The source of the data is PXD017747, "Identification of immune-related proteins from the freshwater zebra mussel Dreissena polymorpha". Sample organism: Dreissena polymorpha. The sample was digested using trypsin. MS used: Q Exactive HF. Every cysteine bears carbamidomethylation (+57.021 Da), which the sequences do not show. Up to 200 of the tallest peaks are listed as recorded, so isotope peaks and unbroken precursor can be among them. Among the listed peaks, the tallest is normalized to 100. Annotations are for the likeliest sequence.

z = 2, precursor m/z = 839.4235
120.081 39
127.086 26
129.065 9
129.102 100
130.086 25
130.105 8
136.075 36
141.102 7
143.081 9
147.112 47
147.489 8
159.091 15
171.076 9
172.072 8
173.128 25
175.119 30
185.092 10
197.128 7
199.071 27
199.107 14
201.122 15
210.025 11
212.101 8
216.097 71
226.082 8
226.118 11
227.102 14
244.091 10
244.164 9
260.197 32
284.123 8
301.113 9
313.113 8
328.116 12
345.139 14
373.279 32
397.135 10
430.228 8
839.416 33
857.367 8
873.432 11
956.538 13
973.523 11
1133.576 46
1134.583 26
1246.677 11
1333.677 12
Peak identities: 129.102 [y1-18], 130.086 [y1-17], 130.105 [y1-18+i], 147.112 [y1], 173.128 [internal SL-28], 199.071 [b2-17], 201.122 [internal SL], 216.097 [b2], 226.082 [internal NE-18], 244.091 [internal NE], 260.197 [y2], 328.116 [b3-17], 345.139 [b3], 373.279 [y3], 839.416 [prec^2], 1133.576 [y9], 1134.583 [y9+i]
Sequence: TNESLCQNNMIILK (0.90)
Elemental formula: C69H120N20O24S2 | Share of listed intensity explained: 58% | Cleavages seen: 6 of 13 | Neutral mass: 1676.832 Da | Order taken from the database: T1-N2, S4-L5, C6-I11